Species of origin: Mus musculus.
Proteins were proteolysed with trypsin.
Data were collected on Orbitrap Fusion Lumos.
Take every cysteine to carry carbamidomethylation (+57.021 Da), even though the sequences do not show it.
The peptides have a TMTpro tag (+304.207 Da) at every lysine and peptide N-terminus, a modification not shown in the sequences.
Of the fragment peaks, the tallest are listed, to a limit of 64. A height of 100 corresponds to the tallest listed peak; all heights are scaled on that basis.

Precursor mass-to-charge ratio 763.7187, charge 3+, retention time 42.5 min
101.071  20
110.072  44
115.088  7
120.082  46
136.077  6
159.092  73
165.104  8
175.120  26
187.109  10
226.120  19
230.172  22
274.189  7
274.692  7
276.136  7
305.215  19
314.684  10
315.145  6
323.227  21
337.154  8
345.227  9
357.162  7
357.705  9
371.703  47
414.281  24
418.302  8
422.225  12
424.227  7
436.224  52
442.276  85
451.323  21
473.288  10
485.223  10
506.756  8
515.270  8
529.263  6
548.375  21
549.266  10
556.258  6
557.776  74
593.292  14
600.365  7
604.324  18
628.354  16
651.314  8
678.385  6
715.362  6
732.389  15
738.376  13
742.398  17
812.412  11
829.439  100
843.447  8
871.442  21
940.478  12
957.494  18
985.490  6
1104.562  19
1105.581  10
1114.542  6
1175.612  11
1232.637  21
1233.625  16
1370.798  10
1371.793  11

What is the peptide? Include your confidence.
HWNEWGAFQPQMQAVR (confidence 0.99)

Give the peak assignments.
  101.07 Imm-Q
  110.07 Imm-H
  120.08 Imm-F
  159.09 Imm-W
  175.12 y1
  226.12 QP internal
  274.19 y2
  276.14 FQ internal
  305.22 cleaved tag
  314.68 b2^2+
  315.15 WGA internal
  345.23 y3
  357.16 PQM internal
  371.70 b3^2+
  414.28 a1
  436.22 b4^2+
  442.28 b1
  473.29 y4
  485.22 QPQM internal
  529.26 b5^2+
  549.27 b6-NH3^2+
  556.26 PQMQA internal
  557.78 b6^2+
  593.29 b7^2+
  600.37 a2
  604.32 y5
  628.35 b2
  715.36 y6-NH3
  732.39 y6
  742.40 b3
  812.41 y7-NH3
  829.44 y7
  843.45 a4
  871.44 b4
  940.48 y8-NH3
  957.49 y8
  1104.56 y9
  1114.54 b6
  1175.61 y10
  1232.64 y11